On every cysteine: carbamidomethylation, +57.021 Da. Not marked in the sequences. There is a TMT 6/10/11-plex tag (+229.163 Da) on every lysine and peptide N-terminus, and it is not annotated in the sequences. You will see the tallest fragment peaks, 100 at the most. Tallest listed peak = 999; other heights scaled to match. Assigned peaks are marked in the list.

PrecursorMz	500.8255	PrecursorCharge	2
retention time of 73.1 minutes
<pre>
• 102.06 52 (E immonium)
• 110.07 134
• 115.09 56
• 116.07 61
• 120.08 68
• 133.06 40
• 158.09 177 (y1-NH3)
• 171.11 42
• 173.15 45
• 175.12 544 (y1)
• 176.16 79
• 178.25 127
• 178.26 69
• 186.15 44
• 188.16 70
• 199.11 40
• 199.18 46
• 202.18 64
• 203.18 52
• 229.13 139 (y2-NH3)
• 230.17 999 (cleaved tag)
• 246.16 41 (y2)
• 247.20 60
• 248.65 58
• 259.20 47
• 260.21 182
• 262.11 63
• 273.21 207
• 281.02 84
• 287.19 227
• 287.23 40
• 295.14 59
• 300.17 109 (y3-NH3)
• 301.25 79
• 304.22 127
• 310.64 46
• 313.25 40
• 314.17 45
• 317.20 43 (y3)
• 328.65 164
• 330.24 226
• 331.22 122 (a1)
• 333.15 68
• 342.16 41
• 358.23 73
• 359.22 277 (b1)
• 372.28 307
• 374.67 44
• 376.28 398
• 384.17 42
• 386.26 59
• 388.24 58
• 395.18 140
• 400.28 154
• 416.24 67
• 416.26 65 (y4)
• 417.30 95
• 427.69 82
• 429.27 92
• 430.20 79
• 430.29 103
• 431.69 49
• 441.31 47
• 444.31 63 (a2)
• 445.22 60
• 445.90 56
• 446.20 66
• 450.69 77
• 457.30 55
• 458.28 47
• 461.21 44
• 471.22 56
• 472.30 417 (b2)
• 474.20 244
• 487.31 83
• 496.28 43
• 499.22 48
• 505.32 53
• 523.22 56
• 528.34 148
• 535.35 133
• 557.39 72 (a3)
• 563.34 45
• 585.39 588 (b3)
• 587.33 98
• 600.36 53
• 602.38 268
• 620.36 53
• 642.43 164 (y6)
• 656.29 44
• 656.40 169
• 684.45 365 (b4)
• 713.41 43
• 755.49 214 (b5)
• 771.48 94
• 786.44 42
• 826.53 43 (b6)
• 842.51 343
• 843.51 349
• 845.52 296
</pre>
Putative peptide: ELIVAAR
Confidence: 0.99
Mods: only the fixed ones | Calculated monoisotopic mass: 999.6280 Da | Mass error: +8.5 ppm | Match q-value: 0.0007 | Source protein: Probable transcriptional regulatory protein Dhaf_3629 (Dhaf_3629, B8FQV9) | Residues: 31-37 | Organism: Desulfitobacterium hafniense | Precursor neutral mass: 999.636 Da | Order taken from the database: none

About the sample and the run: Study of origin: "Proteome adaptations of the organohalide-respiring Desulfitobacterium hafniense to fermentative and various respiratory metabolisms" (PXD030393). This sample is of Desulfitobacterium hafniense DCB-2 origin. Recorded for this sample: strain: DCB-2; material: cells; extract: OFF-Gel peptide fraction; fraction: 02. Peptides were produced with trypsin as the protease. Acquired on Orbitrap Fusion Lumos with HCD.